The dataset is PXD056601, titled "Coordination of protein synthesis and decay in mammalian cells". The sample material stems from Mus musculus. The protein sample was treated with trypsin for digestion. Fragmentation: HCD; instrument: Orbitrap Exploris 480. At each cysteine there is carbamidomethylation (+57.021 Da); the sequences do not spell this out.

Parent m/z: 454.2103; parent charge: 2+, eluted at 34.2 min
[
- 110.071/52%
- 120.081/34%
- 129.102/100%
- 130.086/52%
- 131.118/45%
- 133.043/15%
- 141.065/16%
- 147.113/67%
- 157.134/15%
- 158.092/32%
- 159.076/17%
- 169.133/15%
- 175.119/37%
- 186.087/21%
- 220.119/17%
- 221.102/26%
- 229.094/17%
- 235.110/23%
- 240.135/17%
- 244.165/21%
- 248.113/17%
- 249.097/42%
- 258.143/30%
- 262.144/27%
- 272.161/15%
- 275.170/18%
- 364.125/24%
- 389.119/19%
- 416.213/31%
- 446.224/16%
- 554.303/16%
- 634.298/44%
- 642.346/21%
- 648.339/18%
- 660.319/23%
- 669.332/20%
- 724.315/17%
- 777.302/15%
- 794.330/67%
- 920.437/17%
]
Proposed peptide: LCNNMQK, near certain
Calculated monoisotopic mass: 906.4052 Da
Share of listed intensity explained: 36%
Protein: Spliceosome associated factor 3, U4/U6 recycling protein (Sart3, Q9JLI8)
Position in protein: 486-492
Species: Mus musculus
Peaks accounted for:
y_1-18	129.102
y_1-17	130.086
C(cam) immonium	133.043
y_1	147.113
y_2-17	258.143
y_2	275.170
y_5	634.298
y_6-17	777.302
y_6	794.330